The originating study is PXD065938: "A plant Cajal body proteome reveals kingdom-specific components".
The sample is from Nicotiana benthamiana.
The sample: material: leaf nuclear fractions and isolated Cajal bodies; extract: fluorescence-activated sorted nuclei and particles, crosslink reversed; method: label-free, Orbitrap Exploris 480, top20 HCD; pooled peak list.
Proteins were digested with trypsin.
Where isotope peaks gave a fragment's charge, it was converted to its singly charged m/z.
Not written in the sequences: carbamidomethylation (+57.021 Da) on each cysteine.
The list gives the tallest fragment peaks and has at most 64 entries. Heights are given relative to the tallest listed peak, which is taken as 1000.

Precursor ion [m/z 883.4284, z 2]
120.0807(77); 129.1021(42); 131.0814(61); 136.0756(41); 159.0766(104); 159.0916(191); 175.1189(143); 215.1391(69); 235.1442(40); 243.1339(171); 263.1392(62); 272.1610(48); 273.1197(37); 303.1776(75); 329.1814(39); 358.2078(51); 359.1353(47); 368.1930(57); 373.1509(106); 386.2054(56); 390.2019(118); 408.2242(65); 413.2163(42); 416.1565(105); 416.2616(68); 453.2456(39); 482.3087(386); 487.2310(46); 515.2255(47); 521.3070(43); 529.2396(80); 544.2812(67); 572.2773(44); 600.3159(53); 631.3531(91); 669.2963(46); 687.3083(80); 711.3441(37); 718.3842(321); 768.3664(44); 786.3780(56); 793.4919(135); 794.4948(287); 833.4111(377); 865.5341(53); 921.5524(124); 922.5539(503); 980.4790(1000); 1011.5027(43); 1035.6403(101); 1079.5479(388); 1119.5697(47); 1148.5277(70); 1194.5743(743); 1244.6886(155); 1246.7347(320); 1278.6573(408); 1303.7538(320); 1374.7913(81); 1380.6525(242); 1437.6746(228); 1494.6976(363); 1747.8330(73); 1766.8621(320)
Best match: SALGGWDVFDSSQLQR
Confidence: very strong
Modified residues: none
Error: -0.5 ppm
Intensity explained: 53%
Measured neutral mass: 1764.842 Da
Matched peaks: [(120.08, "Imm-F"), (131.08, "a2"), (159.08, "b2"), (159.09, "Imm-W"), (175.12, "y1"), (272.16, "b3"), (303.18, "y2"), (329.18, "b4"), (358.21, "a5"), (359.14, "int. GWD"), (368.19, "b5-H2O"), (386.21, "b5"), (416.16, "int. GGWD"), (416.26, "y3"), (572.28, "b6"), (631.35, "y5"), (669.30, "b7-H2O"), (687.31, "b7"), (718.38, "y6"), (768.37, "b8-H2O"), (786.38, "b8"), (833.41, "y7"), (980.48, "y8"), (1079.55, "y9"), (1194.57, "y10"), (1380.65, "y11"), (1437.67, "y12"), (1494.70, "y13")]